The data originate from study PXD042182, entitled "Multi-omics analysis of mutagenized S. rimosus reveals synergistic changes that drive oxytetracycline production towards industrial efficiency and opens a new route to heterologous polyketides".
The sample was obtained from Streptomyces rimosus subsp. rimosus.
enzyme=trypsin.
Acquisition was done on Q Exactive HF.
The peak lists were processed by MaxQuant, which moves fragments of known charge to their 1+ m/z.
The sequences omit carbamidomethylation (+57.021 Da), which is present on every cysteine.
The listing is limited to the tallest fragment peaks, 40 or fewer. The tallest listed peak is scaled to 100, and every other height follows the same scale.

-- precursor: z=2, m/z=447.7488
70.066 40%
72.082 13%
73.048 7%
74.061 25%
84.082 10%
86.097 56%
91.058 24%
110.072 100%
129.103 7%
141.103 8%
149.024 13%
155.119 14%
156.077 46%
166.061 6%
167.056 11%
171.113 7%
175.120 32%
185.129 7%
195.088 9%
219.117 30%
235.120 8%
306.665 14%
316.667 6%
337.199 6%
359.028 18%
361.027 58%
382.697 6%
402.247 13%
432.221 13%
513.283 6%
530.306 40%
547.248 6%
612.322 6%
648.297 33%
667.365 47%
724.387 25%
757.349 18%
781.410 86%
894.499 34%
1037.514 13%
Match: LGGHQQVR
Reliability: very high, 99%
Monoisotopic mass: 893.4831 Da; Precursor error: -0.1 ppm; Matched intensity: 52%; Neutral mass: 893.483 Da; Stretches of unproven order: Q6-V7
Assigned peaks:
70.066 40% "n/a"
72.082 13% "immonium V"
73.048 7% "n/a"
74.061 25% "n/a"
84.082 10% "n/a"
86.097 56% "immonium L/I"
91.058 24% "n/a"
110.072 100% "immonium H"
129.103 7% "n/a"
141.103 8% "n/a"
149.024 13% "n/a"
155.119 14% "n/a"
156.077 46% "n/a"
166.061 6% "n/a"
167.056 11% "n/a"
171.113 7% "b2"
175.120 32% "y1"
185.129 7% "n/a"
195.088 9% "int. GH"
219.117 30% "n/a"
235.120 8% "n/a"
306.665 14% "n/a"
316.667 6% "n/a"
337.199 6% "n/a"
359.028 18% "n/a"
361.027 58% "n/a"
382.697 6% "y7-NH3++"
402.247 13% "y3"
432.221 13% "n/a"
513.283 6% "y4-NH3"
530.306 40% "y4"
547.248 6% "n/a"
612.322 6% "n/a"
648.297 33% "n/a"
667.365 47% "y5"
724.387 25% "y6"
757.349 18% "n/a"
781.410 86% "y7"
894.499 34% "prec"
1037.514 13% "n/a"